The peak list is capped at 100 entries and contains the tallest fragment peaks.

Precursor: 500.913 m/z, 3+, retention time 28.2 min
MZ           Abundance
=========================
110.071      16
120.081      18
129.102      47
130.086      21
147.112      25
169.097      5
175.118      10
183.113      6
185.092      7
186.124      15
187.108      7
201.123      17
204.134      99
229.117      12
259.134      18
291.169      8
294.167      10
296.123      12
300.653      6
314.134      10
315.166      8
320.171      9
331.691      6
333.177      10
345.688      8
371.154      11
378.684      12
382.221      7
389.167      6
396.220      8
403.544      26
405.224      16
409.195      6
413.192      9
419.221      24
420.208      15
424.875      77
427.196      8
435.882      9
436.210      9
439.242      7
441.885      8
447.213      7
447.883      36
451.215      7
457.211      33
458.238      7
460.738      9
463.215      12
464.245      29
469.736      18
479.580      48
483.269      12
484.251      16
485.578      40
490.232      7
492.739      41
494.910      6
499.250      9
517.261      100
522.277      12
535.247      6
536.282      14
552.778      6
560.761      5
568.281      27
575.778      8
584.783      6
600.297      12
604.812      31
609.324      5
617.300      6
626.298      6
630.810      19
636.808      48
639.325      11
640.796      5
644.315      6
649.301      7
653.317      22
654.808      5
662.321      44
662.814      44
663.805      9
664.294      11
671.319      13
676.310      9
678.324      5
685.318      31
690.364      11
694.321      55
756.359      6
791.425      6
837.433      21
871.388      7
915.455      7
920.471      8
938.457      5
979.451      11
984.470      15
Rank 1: LS[+27.9949]HRPAFM[+15.9949]PSEGK - 0.85
Modifications: formylation on S2 and oxidation on M8 | Elemental formula: C65H101N19O20S | Cleavages seen: 11 of 12 | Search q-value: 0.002 | Protein's organism: Mus musculus | Observed mass: 1499.717 Da | Order not fixed by the main ion series: P5-A6
Matched peaks:
* 147.112 = y(1)
* 204.134 = y(2)
* 333.177 = y(3)
* 420.208 = y(4)
* 517.261 = y(5)
* 259.134 = y(5)++
* 664.294 = y(6)
* 979.451 = y(9)
* 490.232 = y(9)++
* 568.281 = y(10)++
* 636.808 = y(11)++
* 424.875 = y(11)+++
* 694.321 = y(12)++
* 463.215 = y(12)+++
* 229.117 = b(2)
* 522.277 = b(4)
* 690.364 = b(6)
* 345.688 = b(6)++
* 837.433 = b(7)
* 419.221 = b(7)++
* 984.470 = b(8)
* 492.739 = b(8)++
* 584.783 = b(10)++
* 649.301 = b(11)++
* 129.102 = y(1)-H2O
* 130.086 = y(1)-NH3
* 186.124 = y(2)-H2O
* 187.108 = y(2)-NH3
* 315.166 = y(3)-H2O
* 499.250 = y(5)-H2O
* 600.297 = y(6)-CH4SO
* 915.455 = y(9)-CH4SO
* 536.282 = y(10)-CH4SO++
* 604.812 = y(11)-CH4SO++
* 662.321 = y(12)-CH4SO++
* 685.318 = y(12)-H2O++
* 920.471 = b(8)-CH4SO
* 575.778 = b(10)-H2O++
* 201.123 = a(2)
* 479.580 = parent-CH4SO+++
* 494.910 = parent-H2O+++
* 169.097 = internal-PA
* 185.092 = internal-PS
* 294.167 = internal-HR
* 296.123 = internal-PSE-H2O
* 314.134 = internal-PSE
* 371.154 = internal-PSEG
* 409.195 = internal-S[+27.9949]HR
* 110.071 = immonium H
* 120.081 = immonium F

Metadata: Organism of origin: Mus musculus. Recorded for this sample: extract: anion exchange (Resource Q) protein complex fraction, SDS-PAGE lane in-gel digest. Protease: trypsin. The fragmentation method was HCD, and the measurements were made on Q Exactive.